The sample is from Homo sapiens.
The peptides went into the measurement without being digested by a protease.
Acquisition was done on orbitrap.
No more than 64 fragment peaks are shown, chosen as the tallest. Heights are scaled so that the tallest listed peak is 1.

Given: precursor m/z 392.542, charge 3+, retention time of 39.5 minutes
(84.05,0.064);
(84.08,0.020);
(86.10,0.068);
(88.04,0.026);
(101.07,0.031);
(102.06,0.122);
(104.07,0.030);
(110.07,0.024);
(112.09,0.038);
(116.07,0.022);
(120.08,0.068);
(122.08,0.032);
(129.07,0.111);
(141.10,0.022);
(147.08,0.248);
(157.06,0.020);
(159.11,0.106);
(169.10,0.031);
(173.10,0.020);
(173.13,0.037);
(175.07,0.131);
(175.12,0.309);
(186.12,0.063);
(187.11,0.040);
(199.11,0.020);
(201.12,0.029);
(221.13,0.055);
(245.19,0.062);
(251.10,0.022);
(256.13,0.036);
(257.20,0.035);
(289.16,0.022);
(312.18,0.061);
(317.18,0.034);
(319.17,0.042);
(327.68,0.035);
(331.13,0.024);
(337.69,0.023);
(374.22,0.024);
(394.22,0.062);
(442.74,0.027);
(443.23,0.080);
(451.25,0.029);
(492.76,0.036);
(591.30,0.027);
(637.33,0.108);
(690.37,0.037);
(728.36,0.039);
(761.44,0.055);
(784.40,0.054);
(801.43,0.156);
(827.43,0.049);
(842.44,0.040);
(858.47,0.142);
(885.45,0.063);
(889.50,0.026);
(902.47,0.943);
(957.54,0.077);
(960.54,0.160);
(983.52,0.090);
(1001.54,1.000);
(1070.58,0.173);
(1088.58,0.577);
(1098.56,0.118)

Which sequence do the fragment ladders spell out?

For precursor m/z 392.542 and charge 3+: neutral mass 1174.604 Da.

Reading from the C-terminal end, the y series starts at water plus a proton (19.018):
y1 175.12: +156.10 = R
y2 312.18: +137.06 = H
y 801.43: +489.25 = a gap (residues unknown)
y 902.47: +101.04 = T
y 1001.54: +99.07 = V
y 1088.58: +87.04 = S
Gap from the last y ion to MH+: 87.03 = S

Result: SSVT[489.25]HR, incomplete where a mass is shown.

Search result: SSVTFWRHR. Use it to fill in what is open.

489.25: FWR, 489.249 by calculation
Calculated mass 1174.600 Da; observed 1174.604 Da.

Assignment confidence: 0.99
Ions assigned: 175.12 = y1, 312.18 = y2, 327.68 = y4++, 801.43 = y5, 902.47 = y6, 1001.54 = y7, 1088.58 = y8, 175.07 = b2, 451.25 = y3-NH3, 637.33 = y4-NH3, 319.17 = y4-NH3++, 784.40 = y5-NH3, 885.45 = y6-NH3, 442.74 = y6-H2O++, 443.23 = y6-NH3++, 492.76 = y7-NH3++, 157.06 = b2-H2O, 256.13 = b3-H2O, 147.08 = a2, 159.11 = internal-SV-CO, 169.10 = internal-SV-H2O, 173.13 = internal-VT-CO, 187.11 = internal-SV, 201.12 = internal-VT, 591.30 = internal-TFWR, 110.07 = Imm-H, 112.09 = Imm-R-NH3, 120.08 = Imm-F